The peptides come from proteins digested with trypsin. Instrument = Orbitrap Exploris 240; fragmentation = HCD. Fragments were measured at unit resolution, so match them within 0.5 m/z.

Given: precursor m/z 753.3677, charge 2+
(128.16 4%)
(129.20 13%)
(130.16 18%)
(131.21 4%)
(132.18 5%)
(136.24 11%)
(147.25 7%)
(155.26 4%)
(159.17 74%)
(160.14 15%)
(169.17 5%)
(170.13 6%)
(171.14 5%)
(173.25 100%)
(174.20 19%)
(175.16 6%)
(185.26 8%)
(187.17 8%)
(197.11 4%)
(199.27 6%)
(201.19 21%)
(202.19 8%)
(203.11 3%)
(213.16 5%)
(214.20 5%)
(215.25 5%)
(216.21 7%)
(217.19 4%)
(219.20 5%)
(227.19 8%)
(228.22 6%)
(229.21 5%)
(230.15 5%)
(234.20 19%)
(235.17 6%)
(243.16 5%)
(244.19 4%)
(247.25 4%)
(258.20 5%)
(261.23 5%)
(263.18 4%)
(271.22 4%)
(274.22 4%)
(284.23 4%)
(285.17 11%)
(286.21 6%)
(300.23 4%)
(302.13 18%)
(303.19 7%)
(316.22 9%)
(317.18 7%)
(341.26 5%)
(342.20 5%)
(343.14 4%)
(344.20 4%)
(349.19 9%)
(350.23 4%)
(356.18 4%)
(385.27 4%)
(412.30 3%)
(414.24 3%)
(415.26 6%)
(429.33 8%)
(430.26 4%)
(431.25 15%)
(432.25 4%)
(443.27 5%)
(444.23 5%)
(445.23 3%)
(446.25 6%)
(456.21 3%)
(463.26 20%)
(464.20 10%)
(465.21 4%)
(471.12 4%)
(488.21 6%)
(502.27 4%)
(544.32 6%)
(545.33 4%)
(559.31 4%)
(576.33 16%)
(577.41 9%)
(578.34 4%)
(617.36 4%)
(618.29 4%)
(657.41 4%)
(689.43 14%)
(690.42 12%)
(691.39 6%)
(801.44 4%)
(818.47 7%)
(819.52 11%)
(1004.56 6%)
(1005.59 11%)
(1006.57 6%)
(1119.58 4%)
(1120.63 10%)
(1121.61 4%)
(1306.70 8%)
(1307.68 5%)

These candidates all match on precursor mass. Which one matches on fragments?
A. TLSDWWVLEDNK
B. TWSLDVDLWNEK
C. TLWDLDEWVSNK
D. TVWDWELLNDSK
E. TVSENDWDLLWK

Answer: D
Matched b and y ions per candidate: 6 for A, 4 for B, 3 for C, 11 for D and 7 for E.

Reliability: 99%
Peak annotations:
* 129.20 = y1-H2O+
* 130.16 = y1-NH3+
* 147.25 = y1+
* 159.17 = immonium W
* 173.25 = a2+
* 201.19 = b2+
* 216.21 = y2-H2O+
* 234.20 = y2+
* 349.19 = y3+
* 446.25 = y4-NH3+
* 463.26 = y4+
* 502.27 = b4+
* 559.31 = y5-NH3+
* 576.33 = y5+
* 689.43 = y6+
* 801.44 = y7-NH3+
* 818.47 = y7+
* 1004.56 = y8+
* 1119.58 = y9+